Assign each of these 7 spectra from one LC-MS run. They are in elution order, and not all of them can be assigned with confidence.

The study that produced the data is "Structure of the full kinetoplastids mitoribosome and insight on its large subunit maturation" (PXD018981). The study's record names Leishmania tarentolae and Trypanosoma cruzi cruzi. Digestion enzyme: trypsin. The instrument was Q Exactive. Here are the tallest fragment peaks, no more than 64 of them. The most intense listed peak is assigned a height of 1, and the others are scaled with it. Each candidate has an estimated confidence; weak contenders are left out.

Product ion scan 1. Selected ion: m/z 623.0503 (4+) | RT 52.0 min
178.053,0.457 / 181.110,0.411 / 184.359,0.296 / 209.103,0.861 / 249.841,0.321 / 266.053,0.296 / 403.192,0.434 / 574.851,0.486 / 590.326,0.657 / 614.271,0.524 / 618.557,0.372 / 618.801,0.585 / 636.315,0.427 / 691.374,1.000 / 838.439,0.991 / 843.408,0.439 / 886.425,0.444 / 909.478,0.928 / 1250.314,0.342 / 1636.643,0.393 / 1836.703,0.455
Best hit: HAAAVMHSESGGKTSEAFTGETKR, 90%
Measured neutral mass: 2488.172 Da
Residues the ladder does not order: H1-A2, A3-H7, E9-E16, G20-R24
Annotated peaks: 181.110 -> a2; 209.103 -> b2; 403.192 -> b8(2+); 590.326 -> y5; 691.374 -> y6; 838.439 -> y7; 886.425 -> y17(2+); 909.478 -> y8

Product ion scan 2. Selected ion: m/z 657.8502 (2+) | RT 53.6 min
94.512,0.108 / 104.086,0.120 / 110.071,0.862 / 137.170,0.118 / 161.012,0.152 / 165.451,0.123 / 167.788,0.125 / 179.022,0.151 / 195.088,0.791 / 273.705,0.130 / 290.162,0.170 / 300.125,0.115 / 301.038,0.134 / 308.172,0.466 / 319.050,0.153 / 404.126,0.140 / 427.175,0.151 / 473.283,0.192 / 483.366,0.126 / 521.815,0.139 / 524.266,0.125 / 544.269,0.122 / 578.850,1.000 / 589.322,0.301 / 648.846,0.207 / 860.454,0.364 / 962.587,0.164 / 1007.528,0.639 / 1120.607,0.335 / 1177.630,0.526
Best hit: HGIFSNEKNIR, 90%
Measured neutral mass: 1313.686 Da
Residues the ladder does not order: S5-R11
Annotated peaks: 110.071 -> imm. H; 195.088 -> b2; 290.162 -> b3-H2O; 308.172 -> b3; 524.266 -> b5-H2O; 589.322 -> y10(2+); 648.846 -> parent-H2O(2+); 860.454 -> y7; 1007.528 -> y8; 1120.607 -> y9; 1177.630 -> y10

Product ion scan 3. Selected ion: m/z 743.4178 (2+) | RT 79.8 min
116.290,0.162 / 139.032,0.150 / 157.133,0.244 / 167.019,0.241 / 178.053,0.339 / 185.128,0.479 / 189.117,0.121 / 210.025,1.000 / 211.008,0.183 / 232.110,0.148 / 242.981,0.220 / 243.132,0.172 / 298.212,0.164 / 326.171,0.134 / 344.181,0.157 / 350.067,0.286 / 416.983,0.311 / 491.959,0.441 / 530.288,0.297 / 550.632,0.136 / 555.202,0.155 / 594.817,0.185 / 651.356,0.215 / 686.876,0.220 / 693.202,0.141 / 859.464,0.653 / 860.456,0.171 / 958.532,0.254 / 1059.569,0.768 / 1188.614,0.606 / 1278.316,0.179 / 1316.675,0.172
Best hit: IAIETVDGEVVKGR, 90%
Measured neutral mass: 1484.821 Da
Residues the ladder does not order: D7-R14
Annotated peaks: 157.133 -> a2; 185.128 -> b2; 243.132 -> IE internal; 298.212 -> b3; 326.171 -> IET-H2O internal; 344.181 -> IET internal; 530.288 -> y10(2+); 594.817 -> y11(2+); 651.356 -> y12(2+); 686.876 -> y13(2+); 859.464 -> y8; 958.532 -> y9; 1059.569 -> y10; 1188.614 -> y11

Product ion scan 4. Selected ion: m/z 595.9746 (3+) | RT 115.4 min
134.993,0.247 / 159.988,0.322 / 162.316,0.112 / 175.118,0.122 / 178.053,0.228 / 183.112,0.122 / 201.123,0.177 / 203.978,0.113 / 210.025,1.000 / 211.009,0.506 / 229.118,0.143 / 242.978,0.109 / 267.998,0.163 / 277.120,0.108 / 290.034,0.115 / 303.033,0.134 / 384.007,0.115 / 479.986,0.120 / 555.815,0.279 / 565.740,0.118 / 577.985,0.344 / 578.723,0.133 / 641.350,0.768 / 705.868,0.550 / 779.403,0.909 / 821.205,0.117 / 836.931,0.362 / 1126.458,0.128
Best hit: LDFEGNPLTELPERR, 90%
Measured neutral mass: 1784.902 Da
Residues the ladder does not order: L1-D2, G5-N6, P7-R14
Annotated peaks: 175.118 -> y1; 201.123 -> a2; 229.118 -> b2; 277.120 -> FE internal; 555.815 -> y9(2+); 641.350 -> y11(2+); 705.868 -> y12(2+); 779.403 -> y13(2+)

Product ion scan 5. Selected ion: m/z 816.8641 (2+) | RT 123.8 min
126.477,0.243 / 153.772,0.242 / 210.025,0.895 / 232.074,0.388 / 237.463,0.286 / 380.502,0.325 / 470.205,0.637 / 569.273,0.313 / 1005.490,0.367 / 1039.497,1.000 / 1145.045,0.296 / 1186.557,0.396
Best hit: AC(cam)QSFPEMLVC(cam)YK, 90%
Measured neutral mass: 1631.714 Da
Residues the ladder does not order: A1-C2, Q3-S4, P6-L9, C11-K13
Annotated peaks: 232.074 -> b2; 470.205 -> y3; 569.273 -> y4; 1039.497 -> y8; 1186.557 -> y9

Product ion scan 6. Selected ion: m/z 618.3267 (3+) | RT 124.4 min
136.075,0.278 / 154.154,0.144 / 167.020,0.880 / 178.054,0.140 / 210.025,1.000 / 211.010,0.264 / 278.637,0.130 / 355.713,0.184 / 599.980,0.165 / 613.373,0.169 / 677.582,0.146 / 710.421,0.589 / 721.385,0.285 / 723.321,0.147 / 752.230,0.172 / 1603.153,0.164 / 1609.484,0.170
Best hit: APEPVVQYMQPPEVLR, 60%; something unlisted, 40%
Measured neutral mass: 1851.958 Da
Annotated peaks: 136.075 -> imm. Y; 355.713 -> y6(2+); 613.373 -> y5; 710.421 -> y6; 721.385 -> b7

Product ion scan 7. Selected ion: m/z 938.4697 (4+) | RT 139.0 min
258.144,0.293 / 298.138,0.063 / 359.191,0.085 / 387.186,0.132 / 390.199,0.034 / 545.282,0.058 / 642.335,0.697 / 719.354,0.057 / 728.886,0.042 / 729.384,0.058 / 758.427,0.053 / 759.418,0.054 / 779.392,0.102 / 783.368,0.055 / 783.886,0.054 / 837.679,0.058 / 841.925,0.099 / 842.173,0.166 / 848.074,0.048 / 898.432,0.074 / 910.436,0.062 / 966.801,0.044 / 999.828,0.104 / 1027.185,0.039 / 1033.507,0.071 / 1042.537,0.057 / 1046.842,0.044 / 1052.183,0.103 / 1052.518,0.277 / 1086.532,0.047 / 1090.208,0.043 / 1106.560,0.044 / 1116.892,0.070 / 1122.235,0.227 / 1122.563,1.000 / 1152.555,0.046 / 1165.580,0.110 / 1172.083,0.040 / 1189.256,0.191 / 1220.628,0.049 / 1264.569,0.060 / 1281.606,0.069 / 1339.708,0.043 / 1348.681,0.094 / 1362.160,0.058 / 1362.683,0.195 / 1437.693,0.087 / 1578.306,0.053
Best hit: SVAEPIGTVEQVRNAYQITEQGVEELMHPPSWR, 90%
Measured neutral mass: 3749.850 Da
Residues the ladder does not order: S1-A3, P5-I6, G7-I18, T19-E20, G22-V23, E25-L26, P30-R33
Annotated peaks: 258.144 -> b3; 298.138 -> AEP internal; 359.191 -> a4; 387.186 -> b4; 390.199 -> y6(2+); 545.282 -> y4; 642.335 -> y5; 719.354 -> y12(2+); 779.392 -> y6; 783.368 -> y13(2+); 898.432 -> y15(2+); 910.436 -> y7; 1052.183 -> y27(3+); 1052.518 -> y27(3+) 13C; 1122.235 -> y29(3+); 1152.555 -> y9; 1264.569 -> y10-NH3; 1281.606 -> y10; 1437.693 -> y12